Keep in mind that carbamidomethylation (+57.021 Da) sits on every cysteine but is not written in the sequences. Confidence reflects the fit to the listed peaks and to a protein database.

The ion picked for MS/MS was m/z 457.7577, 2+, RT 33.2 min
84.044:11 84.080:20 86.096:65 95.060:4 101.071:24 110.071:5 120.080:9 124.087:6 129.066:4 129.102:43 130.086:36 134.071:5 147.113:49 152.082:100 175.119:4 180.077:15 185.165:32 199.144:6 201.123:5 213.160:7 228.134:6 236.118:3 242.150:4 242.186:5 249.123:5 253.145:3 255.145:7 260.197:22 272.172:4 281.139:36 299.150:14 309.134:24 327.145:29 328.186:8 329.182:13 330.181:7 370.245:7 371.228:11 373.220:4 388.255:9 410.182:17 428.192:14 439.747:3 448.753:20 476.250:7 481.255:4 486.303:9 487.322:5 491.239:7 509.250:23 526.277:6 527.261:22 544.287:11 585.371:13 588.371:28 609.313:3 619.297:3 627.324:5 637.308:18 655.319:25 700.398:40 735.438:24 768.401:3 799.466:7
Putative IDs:
#1 (+42.01)-HFTVQLK [0.90]
Modifications: acetylation on the N-terminus | Molecular formula: C43H67N11O11 | Precursor error: -1.4 ppm | Share of listed intensity explained: 75% | Cleavages seen: 6 of 6 | Precursor neutral mass: 913.501 Da | Order not shown by the fragments: none
Fragment ions: immonium Q-NH3 84.044; immonium K-NH3 84.080; immonium L/I 86.096; immonium Q 101.071; immonium H 110.071; immonium F 120.080; y1-H2O 129.102; y1-NH3 130.086; y1 147.113; a1 152.082; b1 180.077; int. TV 201.123; int. VQ 228.134; int. QL 242.150; y2-H2O 242.186; int. FT 249.123; y2 260.197; a2 299.150; b2-H2O 309.134; b2 327.145; int. TVQ 329.182; y3-H2O 370.245; y3-NH3 371.228; y3 388.255; b3-H2O 410.182; b3 428.192; precursor-H2O^2 448.753; int. FTVQ 476.250; y4 487.322; b4-H2O 509.250; b4 527.261; y5 588.371; a5 627.324; b5-H2O 637.308; b5 655.319; y6 735.438; b6 768.401

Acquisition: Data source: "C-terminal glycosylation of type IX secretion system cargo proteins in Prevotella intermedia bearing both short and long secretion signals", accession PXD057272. Source species: Prevotella intermedia ATCC 25611 = DSM 20706. The sample: strain: ATCC 25611; medium: brain-heart infusion and tryptic soy broth with hemin, vitamin K and cysteine; time: 24 h growth. Digestion enzyme: trypsin. Note that the instrument was Orbitrap Fusion Lumos.